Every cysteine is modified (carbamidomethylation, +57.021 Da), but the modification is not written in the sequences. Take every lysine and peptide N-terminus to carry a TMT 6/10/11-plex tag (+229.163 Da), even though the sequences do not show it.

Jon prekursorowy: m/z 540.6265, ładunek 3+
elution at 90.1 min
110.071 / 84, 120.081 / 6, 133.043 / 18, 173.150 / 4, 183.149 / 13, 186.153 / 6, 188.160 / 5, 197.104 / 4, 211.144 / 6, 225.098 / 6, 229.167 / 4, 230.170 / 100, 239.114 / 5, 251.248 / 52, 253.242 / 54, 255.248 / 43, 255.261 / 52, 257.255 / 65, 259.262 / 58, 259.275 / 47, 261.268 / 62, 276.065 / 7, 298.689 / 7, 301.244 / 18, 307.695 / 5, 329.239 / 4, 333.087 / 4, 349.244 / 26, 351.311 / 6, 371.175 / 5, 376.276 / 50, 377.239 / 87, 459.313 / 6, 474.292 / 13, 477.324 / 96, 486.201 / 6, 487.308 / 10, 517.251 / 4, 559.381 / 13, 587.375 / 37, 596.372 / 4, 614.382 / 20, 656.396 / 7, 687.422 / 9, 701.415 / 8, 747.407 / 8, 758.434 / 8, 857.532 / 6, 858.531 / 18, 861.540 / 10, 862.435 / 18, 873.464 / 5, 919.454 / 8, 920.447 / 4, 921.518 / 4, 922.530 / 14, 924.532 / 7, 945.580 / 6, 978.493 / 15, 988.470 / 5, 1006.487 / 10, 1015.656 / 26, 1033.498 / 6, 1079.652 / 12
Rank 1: FPLCDGSHTK [0.99]
Modified residues: only the fixed ones | Molecular formula: C66[13C]8H116N16[15N]2O20S | Calculated mass: 1618.8543 Da | Bond coverage: 9 of 9 | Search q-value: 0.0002 | Protein match: Iron-binding zinc finger CDGSH type domain-containing protein (MGAL_10B014456, A0A8B6HPM6) | Location: 78-87 | Residues the ladder does not order: none
Labelled peaks:
110.071 / 84 imm(H), 120.081 / 6 imm(F), 133.043 / 18 imm(C(cam)), 173.150 / 4 ?, 183.149 / 13 internal PL-CO, 186.153 / 6 ?, 188.160 / 5 ?, 197.104 / 4 internal SH-CO, 211.144 / 6 internal PL, 225.098 / 6 internal SH, 229.167 / 4 ?, 230.170 / 100 tag ion, 239.114 / 5 internal HT, 251.248 / 52 ?, 253.242 / 54 ?, 255.248 / 43 ?, 255.261 / 52 ?, 257.255 / 65 ?, 259.262 / 58 ?, 259.275 / 47 ?, 261.268 / 62 ?, 276.065 / 7 internal CD, 298.689 / 7 y3-H2O^2, 301.244 / 18 ?, 307.695 / 5 y3^2, 329.239 / 4 ?, 333.087 / 4 internal CDG, 349.244 / 26 a1, 351.311 / 6 ?, 371.175 / 5 internal PLC, 376.276 / 50 y1, 377.239 / 87 b1, 459.313 / 6 y2-H2O, 474.292 / 13 b2, 477.324 / 96 y2, 486.201 / 6 internal PLCD, 487.308 / 10 ?, 517.251 / 4 y7^2, 559.381 / 13 a3, 587.375 / 37 b3, 596.372 / 4 y3-H2O, 614.382 / 20 y3, 656.396 / 7 ?, 687.422 / 9 ?, 701.415 / 8 y4, 747.407 / 8 b4, 758.434 / 8 y5, 857.532 / 6 ?, 858.531 / 18 ?, 861.540 / 10 ?, 862.435 / 18 b5, 873.464 / 5 y6, 919.454 / 8 b6, 920.447 / 4 ?, 921.518 / 4 ?, 922.530 / 14 ?, 924.532 / 7 ?, 945.580 / 6 ?, 978.493 / 15 a7, 988.470 / 5 b7-H2O, 1006.487 / 10 b7, 1015.656 / 26 ?, 1033.498 / 6 y7, 1079.652 / 12 ?

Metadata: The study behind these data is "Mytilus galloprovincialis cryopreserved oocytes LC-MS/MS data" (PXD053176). Biological source: Mytilus galloprovincialis. Recorded for this sample: material: oocytes; multiplexed conditions: seawater control, DMSO 1.5 M, ethylene glycol 1.5 M, each cryoprotectant with flash freezing or monitored slow freezing; fraction: 6. Cleaved with trypsin. MS used: LTQ Orbitrap Elite.